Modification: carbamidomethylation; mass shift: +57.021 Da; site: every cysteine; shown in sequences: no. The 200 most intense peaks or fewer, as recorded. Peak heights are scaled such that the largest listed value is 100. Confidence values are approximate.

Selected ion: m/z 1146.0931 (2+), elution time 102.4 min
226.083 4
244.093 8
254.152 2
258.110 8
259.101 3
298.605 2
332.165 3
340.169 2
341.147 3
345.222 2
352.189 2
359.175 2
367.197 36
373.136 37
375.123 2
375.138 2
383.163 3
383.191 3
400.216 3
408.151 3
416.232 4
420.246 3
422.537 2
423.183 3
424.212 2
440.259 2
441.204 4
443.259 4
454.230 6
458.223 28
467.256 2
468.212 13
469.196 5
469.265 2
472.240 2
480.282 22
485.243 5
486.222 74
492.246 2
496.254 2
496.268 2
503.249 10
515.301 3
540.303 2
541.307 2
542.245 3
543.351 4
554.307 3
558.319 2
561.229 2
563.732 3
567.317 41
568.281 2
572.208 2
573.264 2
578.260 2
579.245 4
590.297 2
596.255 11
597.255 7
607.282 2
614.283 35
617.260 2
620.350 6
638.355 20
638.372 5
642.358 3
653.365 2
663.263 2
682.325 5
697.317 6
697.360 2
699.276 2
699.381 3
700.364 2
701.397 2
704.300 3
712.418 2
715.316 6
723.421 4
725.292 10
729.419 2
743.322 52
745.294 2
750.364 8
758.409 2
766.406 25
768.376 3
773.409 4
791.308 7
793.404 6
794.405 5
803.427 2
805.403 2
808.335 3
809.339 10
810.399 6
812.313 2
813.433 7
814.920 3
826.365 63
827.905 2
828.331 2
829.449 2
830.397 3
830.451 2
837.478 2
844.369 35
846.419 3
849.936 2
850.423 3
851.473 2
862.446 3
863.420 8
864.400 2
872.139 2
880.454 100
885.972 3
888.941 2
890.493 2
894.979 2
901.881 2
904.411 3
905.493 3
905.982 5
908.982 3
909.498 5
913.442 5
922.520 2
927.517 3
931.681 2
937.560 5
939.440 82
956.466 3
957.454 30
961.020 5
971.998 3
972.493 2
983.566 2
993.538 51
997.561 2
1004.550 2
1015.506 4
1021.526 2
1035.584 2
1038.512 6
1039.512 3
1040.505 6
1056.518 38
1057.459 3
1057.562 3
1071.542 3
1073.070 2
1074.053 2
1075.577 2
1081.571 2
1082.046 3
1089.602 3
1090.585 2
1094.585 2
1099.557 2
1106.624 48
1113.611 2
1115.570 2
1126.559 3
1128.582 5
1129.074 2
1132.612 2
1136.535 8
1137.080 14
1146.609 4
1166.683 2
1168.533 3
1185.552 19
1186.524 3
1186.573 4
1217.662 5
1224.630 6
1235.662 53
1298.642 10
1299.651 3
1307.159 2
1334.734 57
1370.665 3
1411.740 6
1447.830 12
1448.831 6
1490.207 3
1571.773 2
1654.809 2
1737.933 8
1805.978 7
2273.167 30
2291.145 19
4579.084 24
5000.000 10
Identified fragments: [(367.197, "y3 +YGK"), (480.282, "y4 +L"), (567.317, "y5 +S"), (638.355, "y6 +A"), (766.406, "y7 +Q"), (880.454, "y8 +N"), (993.538, "y9 +I"), (1106.624, "y10 +L"), (1235.662, "y11 +E"), (1334.734, "y12 +V"), (1447.830, "y13 +I"), (1805.978, "y16 +QET"), (1081.571, "y19++ +ENI"), (373.136, "b3 +(ac)-SEN"), (486.222, "b4 +I"), (614.283, "b5 +Q"), (743.322, "b6 +E"), (844.369, "b7 +T"), (957.454, "b8 +I"), (1056.518, "b9 +V"), (1185.552, "b10 +E"), (1298.642, "b11 +L"), (1411.740, "b12 +I"), (620.350, "y6-H2O"), (862.446, "y8-H2O"), (863.420, "y8-NH3"), (1089.602, "y10-NH3"), (1217.662, "y11-H2O"), (894.979, "y16-NH3++"), (1073.070, "y19-NH3++"), (468.212, "b4-H2O"), (469.196, "b4-NH3"), (826.365, "b7-H2O"), (939.440, "b8-H2O"), (1038.512, "b9-H2O"), (1168.533, "b10-NH3"), (458.223, "a4"), (1137.080, "precursor-H2O++"), (226.083, "int. EN-H2O"), (244.093, "int. EN"), (258.110, "int. QE"), (400.216, "int. QASL"), (472.240, "int. IQET"), (1039.512, "b9-H2O isotope"), (1299.651, "b11 isotope"), (1448.831, "y13 isotope")]
Rank 1: (ac)-SENIQETIVELINQASLYGK (prob. 98%)
Mods: acetylation on the N-terminus
Molecular formula: C100H163N25O36
Calculated mass: 2290.1693 Da
Share of listed intensity explained: 66%
Neutral mass: 2290.172 Da
Order not shown by the fragments: E2-N3, Y18-K20

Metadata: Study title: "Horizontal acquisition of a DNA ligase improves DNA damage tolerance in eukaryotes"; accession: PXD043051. This sample is of Adineta vaga origin. Bdelloid rotifer Adineta vaga was exposed to X-ray radiation and its soluble proteome was compared with non-irradiated animals at several times after irradiation. The aim was to find proteins induced by ionizing radiation, such as a horizontally acquired DNA ligase. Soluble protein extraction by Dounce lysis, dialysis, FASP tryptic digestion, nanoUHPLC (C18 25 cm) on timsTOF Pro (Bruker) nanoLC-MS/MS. enzyme=trypsin. Analysis was carried out on timsTOF Pro.